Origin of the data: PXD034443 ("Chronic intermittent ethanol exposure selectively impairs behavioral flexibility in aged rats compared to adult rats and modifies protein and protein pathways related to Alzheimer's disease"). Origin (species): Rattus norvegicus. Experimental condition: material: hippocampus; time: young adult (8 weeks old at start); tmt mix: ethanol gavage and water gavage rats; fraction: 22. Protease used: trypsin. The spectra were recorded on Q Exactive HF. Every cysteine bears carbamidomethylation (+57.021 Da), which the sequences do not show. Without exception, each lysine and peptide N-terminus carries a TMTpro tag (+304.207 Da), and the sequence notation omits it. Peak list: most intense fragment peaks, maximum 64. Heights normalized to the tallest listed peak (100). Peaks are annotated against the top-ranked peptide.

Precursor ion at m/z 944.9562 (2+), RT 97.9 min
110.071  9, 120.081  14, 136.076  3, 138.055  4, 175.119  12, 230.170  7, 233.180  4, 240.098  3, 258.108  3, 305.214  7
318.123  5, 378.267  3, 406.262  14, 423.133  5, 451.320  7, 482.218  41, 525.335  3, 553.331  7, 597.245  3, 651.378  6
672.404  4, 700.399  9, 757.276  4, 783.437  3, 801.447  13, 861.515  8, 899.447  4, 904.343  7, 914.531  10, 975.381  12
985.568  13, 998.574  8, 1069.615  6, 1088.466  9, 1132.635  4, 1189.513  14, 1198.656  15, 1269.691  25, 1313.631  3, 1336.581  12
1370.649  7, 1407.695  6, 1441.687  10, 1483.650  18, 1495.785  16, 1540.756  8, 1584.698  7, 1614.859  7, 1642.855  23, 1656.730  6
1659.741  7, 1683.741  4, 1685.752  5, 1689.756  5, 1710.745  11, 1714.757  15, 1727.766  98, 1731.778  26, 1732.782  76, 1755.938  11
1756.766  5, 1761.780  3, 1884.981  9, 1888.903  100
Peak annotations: 175.119: y_1 +R | 482.218: y_3 +FC | 597.245: y_4 +D | 757.276: y_5 +C | 904.343: y_6 +F | 975.381: y_7 +A | 1088.466: y_8 +L | 1189.513: y_9 +T | 1336.581: y_10 +F | 1483.650: y_11 +F | 406.262: b_1 +T | 553.331: b_2 +F | 700.399: b_3 +F | 801.447: b_4 +T | 914.531: b_5 +L | 985.568: b_6 +A | 1132.635: b_7 +F | 1407.695: b_9 +CD | 318.123: y_2-NH3 | 783.437: b_4-H2O | 378.267: a_1 | 525.335: a_2 | 672.404: a_3 | 1888.903: p | 423.133: int(FCD) | 120.081: imm. F | 305.214: tag ion
Shortlist: {"TFFTLAFCDFCR": 0.99}
Molecular formula: C81[13C]7H126N18[15N]2O22S2
Matched intensity: 43%
Bond coverage: 10 of 11
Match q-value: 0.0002
From protein: non-specific serine/threonine protein kinase (Braf, A0ABK0LDY4)
Residues: 257-268
Measured neutral mass: 1887.898 Da